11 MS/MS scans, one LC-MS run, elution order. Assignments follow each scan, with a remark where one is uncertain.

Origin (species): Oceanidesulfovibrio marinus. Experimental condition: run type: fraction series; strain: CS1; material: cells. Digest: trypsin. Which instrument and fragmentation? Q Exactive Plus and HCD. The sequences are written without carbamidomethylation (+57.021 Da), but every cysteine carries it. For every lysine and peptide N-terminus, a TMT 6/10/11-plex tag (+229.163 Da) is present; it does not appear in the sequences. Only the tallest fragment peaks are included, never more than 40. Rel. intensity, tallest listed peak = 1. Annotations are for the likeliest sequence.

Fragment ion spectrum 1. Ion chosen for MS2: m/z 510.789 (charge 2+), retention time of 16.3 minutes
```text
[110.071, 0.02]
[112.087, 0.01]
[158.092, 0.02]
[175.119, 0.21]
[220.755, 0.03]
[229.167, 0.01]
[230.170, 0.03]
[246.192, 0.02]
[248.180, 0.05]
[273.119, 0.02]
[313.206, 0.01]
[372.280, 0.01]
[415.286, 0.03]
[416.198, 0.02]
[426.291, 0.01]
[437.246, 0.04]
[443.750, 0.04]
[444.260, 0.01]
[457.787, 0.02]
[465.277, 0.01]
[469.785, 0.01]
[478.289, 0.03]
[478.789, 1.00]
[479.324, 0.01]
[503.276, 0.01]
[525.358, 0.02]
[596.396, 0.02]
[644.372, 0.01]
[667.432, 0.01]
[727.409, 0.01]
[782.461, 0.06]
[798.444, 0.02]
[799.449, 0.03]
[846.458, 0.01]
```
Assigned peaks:
m/z 175.119: y1
m/z 644.372: y6
m/z 846.458: b6
m/z 158.092: y1-NH3
m/z 273.119: y2-NH3
m/z 426.291: b2-CH4SO
m/z 525.358: b3-CH4SO
m/z 596.396: b4-CH4SO
m/z 667.432: b5-CH4SO
m/z 782.461: b6-CH4SO
m/z 478.789: p-CH4SO++
m/z 112.087: imm(R-NH3)
m/z 230.170: intact tag
Rank 1: M(ox)LVAADR - high, 90%
Intensity explained: 76%

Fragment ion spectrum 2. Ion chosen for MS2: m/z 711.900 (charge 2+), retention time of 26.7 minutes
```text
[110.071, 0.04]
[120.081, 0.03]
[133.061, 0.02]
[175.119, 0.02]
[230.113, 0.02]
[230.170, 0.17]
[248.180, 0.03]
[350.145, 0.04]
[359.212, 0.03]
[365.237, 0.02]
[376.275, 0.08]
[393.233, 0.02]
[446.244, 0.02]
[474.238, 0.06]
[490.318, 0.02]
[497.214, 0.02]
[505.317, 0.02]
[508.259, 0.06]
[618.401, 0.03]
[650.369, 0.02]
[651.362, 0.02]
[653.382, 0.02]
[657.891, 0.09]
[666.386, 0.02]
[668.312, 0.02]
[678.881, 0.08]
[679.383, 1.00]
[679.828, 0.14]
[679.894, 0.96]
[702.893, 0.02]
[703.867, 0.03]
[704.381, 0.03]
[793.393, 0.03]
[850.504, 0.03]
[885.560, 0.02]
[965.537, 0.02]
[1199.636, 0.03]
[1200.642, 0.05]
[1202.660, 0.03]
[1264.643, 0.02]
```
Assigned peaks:
m/z 376.275: y1
m/z 505.317: y2
m/z 618.401: y3
m/z 359.212: b1
m/z 474.238: b2
m/z 885.560: y6-CH4SO
m/z 446.244: a2
m/z 679.894: p-CH4SO++
m/z 702.893: p-H2O++
m/z 230.170: intact tag
Rank 1: EDM(ox)AIIEK - high, 90%
Intensity explained: 41%

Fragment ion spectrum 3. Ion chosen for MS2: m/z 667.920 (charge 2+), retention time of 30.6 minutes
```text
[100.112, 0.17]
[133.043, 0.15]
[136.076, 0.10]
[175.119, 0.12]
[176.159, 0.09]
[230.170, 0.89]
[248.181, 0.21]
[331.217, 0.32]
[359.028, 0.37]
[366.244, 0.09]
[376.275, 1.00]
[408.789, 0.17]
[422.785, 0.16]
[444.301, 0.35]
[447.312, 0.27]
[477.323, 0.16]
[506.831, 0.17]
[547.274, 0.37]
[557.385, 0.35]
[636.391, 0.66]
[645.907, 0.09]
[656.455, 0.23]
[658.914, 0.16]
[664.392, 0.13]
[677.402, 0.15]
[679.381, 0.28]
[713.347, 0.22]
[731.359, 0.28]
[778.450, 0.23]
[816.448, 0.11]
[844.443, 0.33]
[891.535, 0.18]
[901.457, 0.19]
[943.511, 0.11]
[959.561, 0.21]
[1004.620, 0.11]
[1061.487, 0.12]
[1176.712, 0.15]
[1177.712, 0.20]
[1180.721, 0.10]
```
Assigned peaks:
m/z 376.275: y1
m/z 679.381: y4
m/z 778.450: y5
m/z 891.535: y6
m/z 1004.620: y7
m/z 331.217: b1
m/z 444.301: b2
m/z 557.385: b3
m/z 656.455: b4
m/z 959.561: b7
m/z 658.914: p-H2O++
m/z 230.170: intact tag
Rank 1: TIIVSTDK - very high, 99%
Intensity explained: 44%

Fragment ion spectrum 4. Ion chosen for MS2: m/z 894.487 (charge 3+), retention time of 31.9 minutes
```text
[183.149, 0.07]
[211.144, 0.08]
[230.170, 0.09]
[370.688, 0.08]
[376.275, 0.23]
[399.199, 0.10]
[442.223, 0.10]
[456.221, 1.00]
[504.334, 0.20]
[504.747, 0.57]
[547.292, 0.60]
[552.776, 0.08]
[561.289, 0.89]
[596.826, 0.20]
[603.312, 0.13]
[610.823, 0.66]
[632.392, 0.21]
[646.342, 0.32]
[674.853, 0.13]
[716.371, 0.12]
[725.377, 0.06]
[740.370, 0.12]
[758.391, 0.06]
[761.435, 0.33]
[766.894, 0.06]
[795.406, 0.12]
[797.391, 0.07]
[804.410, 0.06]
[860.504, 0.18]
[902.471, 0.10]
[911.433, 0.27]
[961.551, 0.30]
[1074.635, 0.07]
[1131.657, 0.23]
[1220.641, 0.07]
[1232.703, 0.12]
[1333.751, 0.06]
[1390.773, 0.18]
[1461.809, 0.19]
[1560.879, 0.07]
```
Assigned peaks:
m/z 376.275: y1
m/z 504.334: y2
m/z 632.392: y3
m/z 761.435: y4
m/z 860.504: y5
m/z 961.551: y6
m/z 1074.635: y7
m/z 1131.657: y8
m/z 1232.703: y9
m/z 1333.751: y10
m/z 1390.773: y11
m/z 1461.809: y12
m/z 1560.879: y13
m/z 603.312: b4
m/z 740.370: b5
m/z 370.688: b5++
m/z 797.391: b6
m/z 399.199: b6++
m/z 911.433: b7
m/z 456.221: b7++
m/z 504.747: b8++
m/z 561.289: b9++
m/z 1220.641: b10
m/z 610.823: b10++
m/z 646.342: b11++
m/z 674.853: b12++
m/z 725.377: b13++
m/z 804.410: b15++
m/z 552.776: b9-NH3++
m/z 716.371: b13-H2O++
m/z 766.894: b14-H2O++
m/z 795.406: b15-H2O++
m/z 902.471: b17-H2O++
m/z 183.149: internal PL-CO
m/z 211.144: internal PL
m/z 230.170: intact tag
Rank 1: ACAAHGNPLVAGTTGLTVEQQK - very high, 99%
Intensity explained: 89%

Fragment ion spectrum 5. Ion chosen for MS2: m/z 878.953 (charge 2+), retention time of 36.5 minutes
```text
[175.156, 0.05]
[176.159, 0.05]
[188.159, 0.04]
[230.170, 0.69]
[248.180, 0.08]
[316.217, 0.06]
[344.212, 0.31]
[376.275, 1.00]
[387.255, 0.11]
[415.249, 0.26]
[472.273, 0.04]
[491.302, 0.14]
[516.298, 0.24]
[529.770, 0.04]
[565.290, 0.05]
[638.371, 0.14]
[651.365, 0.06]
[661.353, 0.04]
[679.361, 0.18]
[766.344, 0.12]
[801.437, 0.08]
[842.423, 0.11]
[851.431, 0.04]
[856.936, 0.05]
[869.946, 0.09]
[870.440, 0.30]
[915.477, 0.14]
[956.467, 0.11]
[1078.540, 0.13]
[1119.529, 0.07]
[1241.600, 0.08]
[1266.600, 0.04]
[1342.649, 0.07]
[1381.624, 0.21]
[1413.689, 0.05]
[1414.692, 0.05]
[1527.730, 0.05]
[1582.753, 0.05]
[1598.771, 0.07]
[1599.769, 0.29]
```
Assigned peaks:
m/z 376.275: y1
m/z 491.302: y2
m/z 638.371: y3
m/z 801.437: y4
m/z 915.477: y5
m/z 1078.540: y6
m/z 1241.600: y7
m/z 1342.649: y8
m/z 1413.689: y9
m/z 344.212: b1
m/z 415.249: b2
m/z 516.298: b3
m/z 679.361: b4
m/z 842.423: b5
m/z 956.467: b6
m/z 1119.529: b7
m/z 1266.600: b8
m/z 1381.624: b9
m/z 661.353: b4-H2O
m/z 316.217: a1
m/z 387.255: a2
m/z 651.365: a4
m/z 869.946: p-H2O++
m/z 870.440: p-NH3++
m/z 230.170: intact tag
m/z 1414.692: y9 iso1
Rank 1: NATYYNYFDK - very high, 99%
Intensity explained: 82%

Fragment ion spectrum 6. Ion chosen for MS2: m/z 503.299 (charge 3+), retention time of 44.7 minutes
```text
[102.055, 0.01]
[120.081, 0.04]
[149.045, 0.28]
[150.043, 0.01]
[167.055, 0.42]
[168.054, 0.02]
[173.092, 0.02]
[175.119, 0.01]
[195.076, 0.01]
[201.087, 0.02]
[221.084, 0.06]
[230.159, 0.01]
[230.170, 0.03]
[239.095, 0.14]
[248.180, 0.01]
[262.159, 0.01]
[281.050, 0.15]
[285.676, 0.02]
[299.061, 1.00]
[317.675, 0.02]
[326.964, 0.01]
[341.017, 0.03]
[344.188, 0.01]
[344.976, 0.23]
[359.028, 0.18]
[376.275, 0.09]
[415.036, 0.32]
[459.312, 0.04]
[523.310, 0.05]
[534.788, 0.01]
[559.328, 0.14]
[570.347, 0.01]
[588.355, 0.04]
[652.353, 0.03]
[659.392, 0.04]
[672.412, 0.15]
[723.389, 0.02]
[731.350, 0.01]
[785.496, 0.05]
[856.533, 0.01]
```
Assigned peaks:
m/z 376.275: y1
m/z 523.310: y2
m/z 262.159: y2++
m/z 652.353: y3
m/z 723.389: y4
m/z 559.328: b3
m/z 672.412: b4
m/z 785.496: b5
m/z 856.533: b6
m/z 459.312: y2-CH4SO
m/z 230.159: y2-CH4SO++
m/z 588.355: y3-CH4SO
m/z 317.675: y3-H2O++
m/z 659.392: y4-CH4SO
m/z 102.055: imm(E)
m/z 230.170: intact tag
Rank 1: LTDILAEM(ox)K - high, 90%
Intensity explained: 19%

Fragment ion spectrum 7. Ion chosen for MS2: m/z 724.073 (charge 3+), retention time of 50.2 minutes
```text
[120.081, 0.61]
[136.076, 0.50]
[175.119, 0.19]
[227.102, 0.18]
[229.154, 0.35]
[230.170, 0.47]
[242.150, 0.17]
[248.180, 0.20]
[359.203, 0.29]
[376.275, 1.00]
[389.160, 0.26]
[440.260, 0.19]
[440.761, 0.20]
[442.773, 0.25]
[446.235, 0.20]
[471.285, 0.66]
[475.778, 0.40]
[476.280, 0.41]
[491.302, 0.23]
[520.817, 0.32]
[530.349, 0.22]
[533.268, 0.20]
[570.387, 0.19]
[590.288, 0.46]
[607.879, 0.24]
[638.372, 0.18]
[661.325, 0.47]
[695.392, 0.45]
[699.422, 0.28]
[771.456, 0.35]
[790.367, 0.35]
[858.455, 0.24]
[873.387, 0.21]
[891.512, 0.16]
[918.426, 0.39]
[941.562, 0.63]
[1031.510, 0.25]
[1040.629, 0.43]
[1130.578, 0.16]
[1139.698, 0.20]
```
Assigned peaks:
m/z 175.119: y1
m/z 359.203: y3
m/z 446.235: y4
m/z 533.268: y5
m/z 590.288: y6
m/z 661.325: y7
m/z 790.367: y8
m/z 918.426: y9
m/z 1031.510: y10
m/z 1130.578: y11
m/z 771.456: b5
m/z 941.562: b7
m/z 1040.629: b8
m/z 1139.698: b9
m/z 230.170: intact tag
Rank 1: QVLSNLGVVLQEAGSSPSR - very high, 99%
Intensity explained: 38%
Apparently also in the isolation window: IINEPTAASLAYGFDK (3+), giving y1 376.275, y2 491.302, y3 638.372, y4 695.392, b4 699.422, y5 858.455

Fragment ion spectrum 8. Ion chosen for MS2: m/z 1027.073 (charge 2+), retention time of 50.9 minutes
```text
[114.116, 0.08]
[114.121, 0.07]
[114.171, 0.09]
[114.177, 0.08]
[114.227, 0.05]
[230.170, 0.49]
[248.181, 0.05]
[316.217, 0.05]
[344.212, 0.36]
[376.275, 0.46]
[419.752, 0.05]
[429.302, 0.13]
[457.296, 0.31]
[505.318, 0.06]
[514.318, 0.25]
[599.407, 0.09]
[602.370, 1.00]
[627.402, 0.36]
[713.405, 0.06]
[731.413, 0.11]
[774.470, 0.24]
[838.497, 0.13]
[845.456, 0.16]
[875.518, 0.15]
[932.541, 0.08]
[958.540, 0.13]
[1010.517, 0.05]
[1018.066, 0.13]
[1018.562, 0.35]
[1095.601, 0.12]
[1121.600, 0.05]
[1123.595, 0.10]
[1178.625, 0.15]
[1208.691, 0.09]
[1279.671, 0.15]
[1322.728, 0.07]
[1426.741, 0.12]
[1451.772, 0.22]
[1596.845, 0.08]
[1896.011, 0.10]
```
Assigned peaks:
m/z 376.275: y1
m/z 505.318: y2
m/z 602.370: y3
m/z 731.413: y4
m/z 845.456: y5
m/z 958.540: y6
m/z 1121.600: y7
m/z 1178.625: y8
m/z 1279.671: y9
m/z 1426.741: y10
m/z 1596.845: y12
m/z 344.212: b1
m/z 457.296: b2
m/z 514.318: b3
m/z 627.402: b4
m/z 774.470: b5
m/z 875.518: b6
m/z 932.541: b7
m/z 1095.601: b8
m/z 1208.691: b9
m/z 1322.728: b10
m/z 1451.772: b11
m/z 713.405: y4-H2O
m/z 316.217: a1
m/z 429.302: a2
m/z 599.407: a4
m/z 1018.066: p-H2O++
m/z 1018.562: p-NH3++
m/z 230.170: intact tag
Rank 1: NLGLFTGYLNEPEK - very high, 99%
Intensity explained: 88%

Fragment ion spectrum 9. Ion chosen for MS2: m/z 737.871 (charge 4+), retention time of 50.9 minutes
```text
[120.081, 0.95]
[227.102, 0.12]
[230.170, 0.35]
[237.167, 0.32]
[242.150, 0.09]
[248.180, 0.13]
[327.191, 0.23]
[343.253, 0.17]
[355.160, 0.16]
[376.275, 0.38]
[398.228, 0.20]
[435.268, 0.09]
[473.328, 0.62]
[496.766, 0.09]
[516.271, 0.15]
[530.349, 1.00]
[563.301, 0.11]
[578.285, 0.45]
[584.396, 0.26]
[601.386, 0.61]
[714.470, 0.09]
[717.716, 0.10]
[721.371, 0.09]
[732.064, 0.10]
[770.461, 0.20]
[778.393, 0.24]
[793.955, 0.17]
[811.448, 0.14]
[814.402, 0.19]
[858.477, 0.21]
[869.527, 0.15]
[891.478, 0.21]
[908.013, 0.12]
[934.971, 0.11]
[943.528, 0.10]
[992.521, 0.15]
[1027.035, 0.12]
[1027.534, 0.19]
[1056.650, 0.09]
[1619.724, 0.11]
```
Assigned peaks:
m/z 376.275: y1
m/z 473.328: y2
m/z 237.167: y2++
m/z 530.349: y3
m/z 601.386: y4
m/z 714.470: y5
m/z 563.301: b3
m/z 721.371: b5
m/z 778.393: b6
m/z 891.478: b7
m/z 992.521: b8
m/z 1619.724: b13
m/z 227.102: internal EP
m/z 242.150: internal LAG
m/z 355.160: internal PEQ
m/z 120.081: imm(F)
m/z 230.170: intact tag
Rank 1: AFDASGLTGM(ox)FM(ox)EPEQGGFLAGPK - high, 90%
Intensity explained: 60%

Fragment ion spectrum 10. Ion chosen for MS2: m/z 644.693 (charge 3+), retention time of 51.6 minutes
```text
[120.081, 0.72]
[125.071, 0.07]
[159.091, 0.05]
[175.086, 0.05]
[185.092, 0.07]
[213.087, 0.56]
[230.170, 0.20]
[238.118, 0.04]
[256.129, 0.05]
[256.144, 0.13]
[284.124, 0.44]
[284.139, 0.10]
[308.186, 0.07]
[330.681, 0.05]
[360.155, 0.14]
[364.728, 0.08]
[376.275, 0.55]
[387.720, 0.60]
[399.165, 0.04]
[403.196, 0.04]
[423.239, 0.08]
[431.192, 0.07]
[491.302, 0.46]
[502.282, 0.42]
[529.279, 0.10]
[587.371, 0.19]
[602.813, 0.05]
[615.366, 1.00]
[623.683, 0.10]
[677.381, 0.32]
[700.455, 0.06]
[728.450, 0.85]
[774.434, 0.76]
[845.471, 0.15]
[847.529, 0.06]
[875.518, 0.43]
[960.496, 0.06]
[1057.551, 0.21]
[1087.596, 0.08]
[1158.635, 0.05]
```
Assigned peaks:
m/z 376.275: y1
m/z 491.302: y2
m/z 677.381: y3
m/z 774.434: y4
m/z 387.720: y4++
m/z 845.471: y5
m/z 423.239: y5++
m/z 960.496: y6
m/z 1057.551: y7
m/z 529.279: y7++
m/z 602.813: y8++
m/z 502.282: b3
m/z 615.366: b4
m/z 728.450: b5
m/z 875.518: b6
m/z 1087.596: b8
m/z 1158.635: b9
m/z 330.681: y3-NH3++
m/z 587.371: a4
m/z 700.455: a5
m/z 847.529: a6
m/z 185.092: internal PD-CO
m/z 213.087: internal PD
m/z 256.144: internal PW-CO
m/z 284.124: internal PDA
m/z 284.139: internal PW
m/z 360.155: internal FPD
m/z 399.165: internal PWD
m/z 431.192: internal FPDA
m/z 120.081: imm(F)
m/z 159.091: imm(W)
m/z 230.170: intact tag
Rank 1: SANIIFPDAPWDK - very high, 99%
Intensity explained: 95%

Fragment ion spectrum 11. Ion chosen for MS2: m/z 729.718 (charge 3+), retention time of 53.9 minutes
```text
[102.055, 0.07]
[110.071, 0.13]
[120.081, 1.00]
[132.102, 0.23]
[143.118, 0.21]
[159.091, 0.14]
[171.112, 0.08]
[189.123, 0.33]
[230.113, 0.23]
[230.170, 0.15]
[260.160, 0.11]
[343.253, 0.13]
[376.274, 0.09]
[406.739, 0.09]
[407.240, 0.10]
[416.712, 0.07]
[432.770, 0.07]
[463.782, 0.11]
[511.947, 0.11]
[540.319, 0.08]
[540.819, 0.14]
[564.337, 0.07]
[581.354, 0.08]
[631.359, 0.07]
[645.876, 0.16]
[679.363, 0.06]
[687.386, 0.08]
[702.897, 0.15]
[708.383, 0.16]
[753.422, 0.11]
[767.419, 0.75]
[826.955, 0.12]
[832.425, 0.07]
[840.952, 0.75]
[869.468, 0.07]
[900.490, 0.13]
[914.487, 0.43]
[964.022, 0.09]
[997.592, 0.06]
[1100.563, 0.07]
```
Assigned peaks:
m/z 376.274: y1
m/z 564.337: y3
m/z 679.363: y4
m/z 343.253: b1
m/z 869.468: b5
m/z 708.383: p-CH4SO+++
m/z 102.055: imm(E)
m/z 110.071: imm(H)
m/z 159.091: imm(W)
m/z 230.170: intact tag
Rank 1: LPENWM(ox)EILHDGMK - moderate, 70%; alternatively LPENWMEILHDGM(ox)K - very low, 10%; alternatively LPENWMEILH(ox)DGMK - very low, 5%
The site of the modification is ambiguous.